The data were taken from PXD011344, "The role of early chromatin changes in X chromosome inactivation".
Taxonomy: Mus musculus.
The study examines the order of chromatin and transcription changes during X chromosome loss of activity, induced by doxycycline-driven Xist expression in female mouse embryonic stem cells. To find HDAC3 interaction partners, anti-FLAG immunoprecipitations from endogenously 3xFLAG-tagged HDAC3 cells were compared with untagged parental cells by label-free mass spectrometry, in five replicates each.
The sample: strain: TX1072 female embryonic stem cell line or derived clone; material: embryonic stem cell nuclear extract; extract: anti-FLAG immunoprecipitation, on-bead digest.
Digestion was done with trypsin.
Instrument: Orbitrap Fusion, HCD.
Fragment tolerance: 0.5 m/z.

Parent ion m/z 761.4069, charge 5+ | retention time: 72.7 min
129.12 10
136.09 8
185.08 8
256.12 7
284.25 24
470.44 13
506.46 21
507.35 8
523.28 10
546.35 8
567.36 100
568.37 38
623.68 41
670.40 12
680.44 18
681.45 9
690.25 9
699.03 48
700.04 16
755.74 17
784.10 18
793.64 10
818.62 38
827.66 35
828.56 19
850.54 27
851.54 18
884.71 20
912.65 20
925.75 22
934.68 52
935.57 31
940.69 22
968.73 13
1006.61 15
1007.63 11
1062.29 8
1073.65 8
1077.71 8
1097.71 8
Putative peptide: RRLEDQAAAPSSGGLGSLTPSAAGSTSSLAGVGLLPPTPR (90%)
Mods: none
Monoisotopic mass: 3801.9973 Da
Precursor mass error: +0.2 ppm
Intensity explained: 64%
Backbone bonds with an ion: 16 of 39
Organism: Mus musculus
Observed mass: 3801.998 Da
Matched peaks: {"129.12": "a1", "284.25": "y5^2+", "470.44": "y4", "506.46": "b9^2+", "567.36": "y5", "568.37": "y5 isotope", "670.40": "b5", "680.44": "y6", "681.45": "y6 isotope", "699.03": "b14^2+", "755.74": "b15^2+", "784.10": "b16^2+", "793.64": "y7", "827.66": "b17^2+", "850.54": "y8", "851.54": "y8 isotope", "934.68": "b19^2+", "968.73": "y21^2+", "1006.61": "y10", "1007.63": "y10 isotope", "1062.29": "b22^2+", "1077.71": "y11", "1097.71": "b23^2+"}